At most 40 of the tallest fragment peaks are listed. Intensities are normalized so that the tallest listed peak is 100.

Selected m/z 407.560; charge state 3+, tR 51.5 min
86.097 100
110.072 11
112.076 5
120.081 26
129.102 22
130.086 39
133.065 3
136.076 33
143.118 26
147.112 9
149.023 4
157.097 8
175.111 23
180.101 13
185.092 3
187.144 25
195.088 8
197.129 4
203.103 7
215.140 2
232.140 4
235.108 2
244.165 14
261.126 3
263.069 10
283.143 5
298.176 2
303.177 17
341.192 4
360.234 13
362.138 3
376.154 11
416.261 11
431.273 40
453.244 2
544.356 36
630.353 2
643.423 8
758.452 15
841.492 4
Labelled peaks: 86.10: imm. L/I, 129.10: y1-H2O, 130.09: y1-NH3, 147.11: y1, 185.09: b2-H2O, 187.14: TL-CO internal, 197.13: TL-H2O internal, 203.10: b2, 215.14: TL internal, 261.13: LM(ox) internal, 263.07: M(ox)D internal, 298.18: b3-H2O, 360.23: y3, 362.14: M(ox)DV internal, 376.15: LM(ox)D internal, 431.27: y4, 453.24: y8++, 544.36: y5, 643.42: y6, 758.45: y7, 841.49: y8-CH4SO
Top candidate: TTLM(ox)DVLAGRK
Probability: 0.99
Other possibilities: none close
Mods: oxidation on M4 | Chemical formula: C51H93N15O17S | Intensity explained: 62% | Cleavages seen: 8 of 10 | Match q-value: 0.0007 | Observed mass: 1219.658 Da | Stretches of unproven order: G9-R10

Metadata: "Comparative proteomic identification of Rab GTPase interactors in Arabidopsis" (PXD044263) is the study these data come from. Organism(s): Arabidopsis thaliana. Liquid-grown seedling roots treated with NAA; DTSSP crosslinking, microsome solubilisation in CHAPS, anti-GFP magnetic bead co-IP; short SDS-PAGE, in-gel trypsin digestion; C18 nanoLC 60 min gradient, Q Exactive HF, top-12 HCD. Sample conditions: strain: Col-0; material: roots; treatment: naphthyl acetic acid; dose: 5 µM; time: 3 days after treatment (17 days growth); medium: 0.3x Murashige and Skoog, 1% sucrose, liquid; extract: anti-GFP co-immunoprecipitation of crosslinked microsomes. Protease for the digest: trypsin.